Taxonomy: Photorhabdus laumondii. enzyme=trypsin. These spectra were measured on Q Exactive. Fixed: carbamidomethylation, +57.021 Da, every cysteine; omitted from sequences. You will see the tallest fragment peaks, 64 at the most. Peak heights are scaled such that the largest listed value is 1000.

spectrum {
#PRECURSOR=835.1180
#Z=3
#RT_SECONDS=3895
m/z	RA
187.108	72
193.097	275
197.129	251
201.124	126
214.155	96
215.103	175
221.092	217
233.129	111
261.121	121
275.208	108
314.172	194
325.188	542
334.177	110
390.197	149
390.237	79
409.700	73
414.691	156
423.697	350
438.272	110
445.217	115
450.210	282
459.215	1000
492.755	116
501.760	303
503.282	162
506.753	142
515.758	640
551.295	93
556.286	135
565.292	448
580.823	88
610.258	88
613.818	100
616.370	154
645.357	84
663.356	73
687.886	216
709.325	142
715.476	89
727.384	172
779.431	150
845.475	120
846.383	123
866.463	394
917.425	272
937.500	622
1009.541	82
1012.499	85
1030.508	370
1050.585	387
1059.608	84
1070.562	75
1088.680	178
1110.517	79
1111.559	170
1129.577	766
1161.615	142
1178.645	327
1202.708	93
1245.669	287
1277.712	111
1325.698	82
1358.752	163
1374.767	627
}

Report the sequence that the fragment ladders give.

The precursor at m/z 835.1180 with charge 3+ has a neutral mass of 2502.332 Da.

Reading from the C-terminal end, the y series starts at water plus a proton (19.018):
y 390.197: +371.179 = unidentified residues
y 503.282: +113.085 = L/I
y 616.370: +113.088 = L/I
y 779.431: +163.061 = Y
y 866.463: +87.032 = S
y 937.500: +71.037 = A
y 1050.585: +113.085 = L/I
y 1178.645: +128.060 = Q
y 1277.712: +99.067 = V
y 1374.767: +97.055 = P
What remains between the final y ion and the whole peptide (MH+)? 1128.57 = unidentified residues

The b series goes from the N-terminus, and its starting value is a proton (1.007):
b 610.258: +609.251 = unidentified residues
b 709.325: +99.067 = V
b 846.383: +137.058 = H
b 917.425: +71.042 = A
b 1030.508: +113.083 = L/I
b 1129.577: +99.069 = V
b 1325.698: +196.121 = a gap consistent with P + V

Result: [609.251 Da]VHALVPVQLASYLL[371.179 Da], incomplete where a mass is shown. L = Leu or Ile.

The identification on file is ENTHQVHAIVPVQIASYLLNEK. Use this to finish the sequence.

The gap of 609.251 is ENTHQ, calculated 609.251.
The gap of 371.179 is NEK, calculated 371.180.
Its calculated mass is 2502.323 Da, and the precursor gives 2502.332.

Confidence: near certain
Ions assigned: 197.13 (internal VP); 325.19 (internal PVQ); 390.20 (y3); 414.69 (b7-H2O++); 423.70 (b7++); 438.27 (internal PVQI); 450.21 (b8-H2O++); 459.22 (b8++); 503.28 (y4); 506.75 (b9-H2O++); 515.76 (b9++); 556.29 (b10-H2O++); 565.29 (b10++); 580.82 (y10-H2O++); 610.26 (b5); 613.82 (b11++); 616.37 (y5); 663.36 (b12++); 687.89 (y12++); 709.33 (b6); 727.38 (b13++); 779.43 (y6); 846.38 (b7); 866.46 (y7); 917.43 (b8); 937.50 (y8); 1012.50 (b9-H2O); 1030.51 (b9); 1050.59 (y9); 1111.56 (b10-H2O); 1129.58 (b10); 1161.62 (y10-NH3); 1178.65 (y10); 1277.71 (y11); 1325.70 (b12); 1374.77 (y12)
Likely interfering peptide: GYLSPYFINKPENGSVELENPYILLVDKK (4+), giving 221.09 (b2); 275.21 (y2); 334.18 (b3); 390.24 (y3); 715.48 (y6); 1088.68 (y9); 1202.71 (y10)